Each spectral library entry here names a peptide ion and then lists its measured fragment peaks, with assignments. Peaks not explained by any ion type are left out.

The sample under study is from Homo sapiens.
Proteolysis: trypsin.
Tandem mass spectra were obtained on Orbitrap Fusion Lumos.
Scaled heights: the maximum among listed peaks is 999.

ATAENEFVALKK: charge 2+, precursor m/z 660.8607
120.080 99 immonium F
129.102 776 y(1)-H2O
130.086 161 y(1)-NH3
145.097 980 a(2)
147.113 394 y(1)
155.081 846 b(2)-H2O
173.092 993 b(2)
201.087 350 internal-AE
226.081 113 internal-EN-H2O
226.119 975 b(3)-H2O
242.187 132 internal-LK
244.093 214 internal-EN
257.197 140 y(2)-H2O
275.208 628 y(2)
302.135 133 internal-TAE
315.131 158 internal-AEN
318.182 173 internal-FVA
345.176 83 a(4)
373.172 122 b(4)
388.293 338 y(3)
391.162 171 internal-NEF
444.174 81 internal-AENE
459.330 771 y(4)
474.780 112 y(8)^2
490.230 137 internal-NEFV
530.296 125 y(9)-H2O^2
539.301 92 y(9)^2
558.398 356 y(5)
574.820 291 y(10)^2
599.236 80 b(6)-NH3
625.345 153 y(11)^2
651.856 72 precursor-H2O^2
652.353 95 precursor-NH3^2
705.466 601 y(6)
746.306 73 b(7)-NH3
834.507 406 y(7)
931.521 162 y(8)-NH3
948.550 999 y(8)
1060.574 215 y(9)-NH3
1077.591 670 y(9)
1131.602 97 y(10)-NH3
1148.630 842 y(10)
Certainty: confident, 99%

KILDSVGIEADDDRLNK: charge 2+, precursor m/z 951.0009
214.191 83 a(2)
224.176 75 b(2)-H2O
327.277 98 a(3)
337.257 81 b(3)-H2O
355.269 116 b(3)
415.220 80 internal-LDSV
470.296 338 b(4)
530.341 293 y(4)
557.330 95 b(5)
628.403 87 a(6)
638.390 167 b(6)-H2O
645.364 263 y(5)
656.396 233 b(6)
716.354 96 y(13)^2
760.396 259 y(6)
826.509 172 b(8)
830.415 220 y(15)^2
875.419 93 y(7)
878.453 98 y(16)-NH3^2
886.950 128 y(16)^2
887.455 198 y(16)^2 13C
942.003 117 precursor-H2O^2
942.493 292 precursor-NH3^2
946.455 314 y(8)
955.553 82 b(9)
1057.483 81 y(9)-H2O
1058.491 87 y(9)-NH3
1075.501 596 y(9)
1188.587 190 y(10)
1228.562 83 y(11)-NH3
1245.607 999 y(11)
1256.653 106 b(12)
1344.675 254 y(12)
1431.707 481 y(13)
1546.737 418 y(14)
1659.809 303 y(15)
Certainty: confident, 99%